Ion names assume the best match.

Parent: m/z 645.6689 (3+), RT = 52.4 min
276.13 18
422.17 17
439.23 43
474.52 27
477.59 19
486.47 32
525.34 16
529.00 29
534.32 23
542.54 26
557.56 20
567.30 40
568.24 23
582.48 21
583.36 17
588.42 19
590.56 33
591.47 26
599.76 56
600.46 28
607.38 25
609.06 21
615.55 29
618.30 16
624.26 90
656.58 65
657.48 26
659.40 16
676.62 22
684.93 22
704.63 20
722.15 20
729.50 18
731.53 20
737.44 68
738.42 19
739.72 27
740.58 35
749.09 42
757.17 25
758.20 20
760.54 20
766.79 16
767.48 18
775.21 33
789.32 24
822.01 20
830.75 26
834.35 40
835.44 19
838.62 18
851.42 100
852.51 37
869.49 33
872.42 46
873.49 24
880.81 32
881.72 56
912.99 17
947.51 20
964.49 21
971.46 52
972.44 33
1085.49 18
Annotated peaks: y2 (276.13); y3 (439.23); y4 (567.30); y5 (624.26); y6 (737.44); y7 (851.42); y8 (964.49); b8 (872.42); b9 (971.46); b9++ (486.47); b11++ (599.76); b12++ (656.58); b13++ (684.93); b14++ (749.09); b15++ (830.75); b16++ (880.81); y3-NH3 (422.17); y8-NH3 (947.51); y6 13C (738.42); y7 13C (852.51); b8 13C (873.49); b9 13C (972.44)
First choice: NKANESLDVLNLGQYTR
Match confidence: very high
Modified residues: none | Share of listed intensity explained: 47% | Cleavages seen: 9 of 16 | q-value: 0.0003 | Species: Trypanosoma cruzi | Observed mass: 1933.985 Da | Order taken from the database: N1-D8

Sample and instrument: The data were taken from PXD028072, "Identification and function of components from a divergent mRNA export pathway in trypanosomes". In terms of species, the sample is from Trypanosoma cruzi Dm28c. Sample details: strain: Dm28c; treatment: pull-down bait TcSub2. Digest: trypsin. The mass spectrometer was LTQ Orbitrap XL ETD. MS2 resolution: low (0.5 m/z tolerance).